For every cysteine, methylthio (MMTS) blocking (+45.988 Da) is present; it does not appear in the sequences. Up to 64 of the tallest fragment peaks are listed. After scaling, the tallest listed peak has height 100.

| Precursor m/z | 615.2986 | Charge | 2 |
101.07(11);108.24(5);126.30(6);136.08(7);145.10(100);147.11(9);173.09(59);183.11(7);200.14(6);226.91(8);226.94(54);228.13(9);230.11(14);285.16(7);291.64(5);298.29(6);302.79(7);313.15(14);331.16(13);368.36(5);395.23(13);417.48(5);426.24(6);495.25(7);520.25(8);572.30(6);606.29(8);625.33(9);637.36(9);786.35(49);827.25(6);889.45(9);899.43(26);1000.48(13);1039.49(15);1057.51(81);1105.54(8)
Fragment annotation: a2 (145.10), y1 (147.11), b2 (173.09), b3 (230.11), b4-H2O (313.15), b4 (331.16), y3 (395.23), b5-H2O (426.24), y9-H2O^2 (520.25), precursor-H2O^2 (606.29), y5 (637.36), y6 (786.35), y7 (899.43), y8 (1000.48), y9-H2O (1039.49), y9 (1057.51)
Top candidate: TAGTICLETFK
Probability: 99%
Other possibilities: none close
PTMs: only the fixed ones; Chemical formula: C53H88N12O17S2; Share of listed intensity explained: 69%; Backbone bonds with an ion: 7 of 10; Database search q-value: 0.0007; Observed mass: 1228.583 Da; Order not shown by the fragments: T1-A2, L7-E8, T9-F10

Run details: Derived from Homo sapiens. Sample conditions: strain: HEK293T; material: whole-cell lysate; extract: none (whole-cell digest); pool: Control-PEROXO and HA-PEROXO cells combined, high pH fractionated. Digest: trypsin. Instrument for these spectra: Q Exactive HF-X.